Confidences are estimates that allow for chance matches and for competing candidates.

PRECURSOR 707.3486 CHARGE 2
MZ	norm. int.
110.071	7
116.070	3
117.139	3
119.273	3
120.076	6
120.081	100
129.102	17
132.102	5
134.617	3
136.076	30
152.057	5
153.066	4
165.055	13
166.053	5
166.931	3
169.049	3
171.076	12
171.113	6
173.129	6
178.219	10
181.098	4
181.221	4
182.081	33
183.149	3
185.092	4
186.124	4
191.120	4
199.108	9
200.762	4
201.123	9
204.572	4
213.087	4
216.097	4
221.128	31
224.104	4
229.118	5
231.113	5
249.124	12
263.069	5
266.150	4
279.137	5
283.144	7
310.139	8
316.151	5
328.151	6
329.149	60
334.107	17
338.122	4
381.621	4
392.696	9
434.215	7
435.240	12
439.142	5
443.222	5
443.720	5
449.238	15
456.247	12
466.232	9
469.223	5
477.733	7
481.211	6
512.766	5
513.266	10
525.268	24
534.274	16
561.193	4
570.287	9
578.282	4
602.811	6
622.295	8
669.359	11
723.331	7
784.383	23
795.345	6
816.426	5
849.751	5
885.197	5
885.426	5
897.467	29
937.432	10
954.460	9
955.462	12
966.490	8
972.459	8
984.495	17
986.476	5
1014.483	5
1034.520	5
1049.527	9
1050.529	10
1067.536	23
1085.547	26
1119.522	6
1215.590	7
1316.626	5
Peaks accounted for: [(182.081, "y1 +Y"), (329.149, "y2 +F"), (1215.590, "y10"), (1316.626, "y11 +T"), (199.108, "b2 +PT"), (328.151, "b3 +E"), (456.247, "b4 +K"), (570.287, "b5 +N"), (669.359, "b6 +V"), (784.383, "b7 +D"), (392.696, "b7(2+)"), (897.467, "b8 +L"), (449.238, "b8(2+)"), (984.495, "b9 +S"), (1085.547, "b10 +T"), (181.098, "b2-18"), (310.139, "b3-18"), (966.490, "b9-18"), (1067.536, "b10-18"), (534.274, "b10-18(2+)"), (171.113, "a2"), (173.129, "internal-LS-28"), (201.123, "internal-LS"), (221.128, "internal-TF-28"), (229.118, "internal-DL"), (231.113, "internal-TF-18"), (249.124, "internal-TF"), (316.151, "internal-DLS"), (120.081, "F immonium"), (136.076, "Y immonium")]
Possible identities:
* PTEKNVDLSTFY (near certain, 99%)
Mods: none
Monoisotopic mass: 1412.6824 Da
Error: +0.2 ppm
Matched intensity: 56%
Backbone bonds with an ion: 11 of 11
From protein: Mitochondrial import receptor subunit TOM70 (TOMM70, O94826)
Protein's organism: Homo sapiens
Observed mass: 1412.683 Da
Residues whose order the peaks leave open: none

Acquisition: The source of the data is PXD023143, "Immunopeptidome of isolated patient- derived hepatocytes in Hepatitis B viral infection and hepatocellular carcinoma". Organism(s): Homo sapiens. Conditions of this sample: extract: HLA-I bound peptides (immunoprecipitation). Note that the peptides were measured with no protease digestion. Fragment spectra were generated by HCD and measured on Orbitrap Fusion Lumos.